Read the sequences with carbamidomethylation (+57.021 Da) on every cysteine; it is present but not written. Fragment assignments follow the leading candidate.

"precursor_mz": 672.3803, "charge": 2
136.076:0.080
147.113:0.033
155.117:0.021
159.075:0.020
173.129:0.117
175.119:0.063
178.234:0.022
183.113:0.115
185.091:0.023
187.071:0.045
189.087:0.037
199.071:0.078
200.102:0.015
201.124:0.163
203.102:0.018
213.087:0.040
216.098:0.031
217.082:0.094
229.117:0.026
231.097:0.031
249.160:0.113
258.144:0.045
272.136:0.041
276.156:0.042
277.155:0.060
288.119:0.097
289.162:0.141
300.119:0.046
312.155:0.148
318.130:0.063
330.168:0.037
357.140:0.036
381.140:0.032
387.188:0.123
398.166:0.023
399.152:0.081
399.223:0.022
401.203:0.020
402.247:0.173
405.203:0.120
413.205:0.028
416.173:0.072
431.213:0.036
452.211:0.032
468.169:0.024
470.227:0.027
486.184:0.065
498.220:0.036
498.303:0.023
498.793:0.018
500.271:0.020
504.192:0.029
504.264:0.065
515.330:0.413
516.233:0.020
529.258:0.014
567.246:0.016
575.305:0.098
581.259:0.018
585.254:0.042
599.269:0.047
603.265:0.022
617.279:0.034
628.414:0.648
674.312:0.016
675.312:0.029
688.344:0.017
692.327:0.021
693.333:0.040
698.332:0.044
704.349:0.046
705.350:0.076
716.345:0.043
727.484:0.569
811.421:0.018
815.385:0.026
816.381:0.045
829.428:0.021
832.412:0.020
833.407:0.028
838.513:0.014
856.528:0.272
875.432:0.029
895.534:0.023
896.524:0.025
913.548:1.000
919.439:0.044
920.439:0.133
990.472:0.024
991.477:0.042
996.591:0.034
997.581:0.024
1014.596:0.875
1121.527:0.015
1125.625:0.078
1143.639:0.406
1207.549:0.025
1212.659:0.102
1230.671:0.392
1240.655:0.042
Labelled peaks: 159.075 is TG internal | 173.129 is a2 | 175.119 is y1 | 183.113 is b2-H2O | 187.071 is GE internal | 189.087 is SE-CO internal | 199.071 is SE-H2O internal | 201.124 is b2 | 203.102 is ET-CO internal | 213.087 is ET-H2O internal | 217.082 is SE internal | 229.117 is EV internal | 231.097 is ET internal | 272.136 is y2-NH3 | 288.119 is ETG internal | 289.162 is y2 | 300.119 is SET-H2O internal | 312.155 is b3-H2O | 318.130 is SET internal | 330.168 is b3 | 387.188 is TGEV internal | 399.223 is GEVI internal | 402.247 is y3 | 413.205 is b4-H2O | 431.213 is b4 | 470.227 is b5-H2O | 498.303 is y4-NH3 | 498.793 is y9-H2O++ | 515.330 is y4 | 599.269 is b6-H2O | 617.279 is b6 | 628.414 is y5 | 698.332 is b7-H2O | 716.345 is b7 | 727.484 is y6 | 811.421 is b8-H2O | 829.428 is b8 | 838.513 is y7-H2O | 856.528 is y7 | 895.534 is y8-H2O | 896.524 is y8-NH3 | 913.548 is y8 | 996.591 is y9-H2O | 1014.596 is y9 | 1125.625 is y10-H2O | 1143.639 is y10 | 1212.659 is y11-H2O | 1230.671 is y11
Assignment: LSETGEVILINR - 99%
Modified residues: none | Chemical formula: C58H102N16O20 | Monoisotopic mass: 1342.7456 Da | Precursor error: +0.3 ppm | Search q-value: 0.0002 | Order not shown by the fragments: none

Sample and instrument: Species in the dataset: Spodoptera frugiperda and Trichoplusia ni. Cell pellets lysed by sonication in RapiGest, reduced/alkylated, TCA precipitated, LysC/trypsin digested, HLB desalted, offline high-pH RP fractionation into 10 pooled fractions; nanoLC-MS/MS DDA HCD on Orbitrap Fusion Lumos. Conditions of this sample: strain: High Five; material: cells; extract: tryptic peptides, high pH reversed-phase prefractionated; method: MaxQuant Andromeda peak list, HCD FTMS. Protein cleavage by trypsin. Where isotope peaks gave a fragment's charge, it was converted to its singly charged m/z.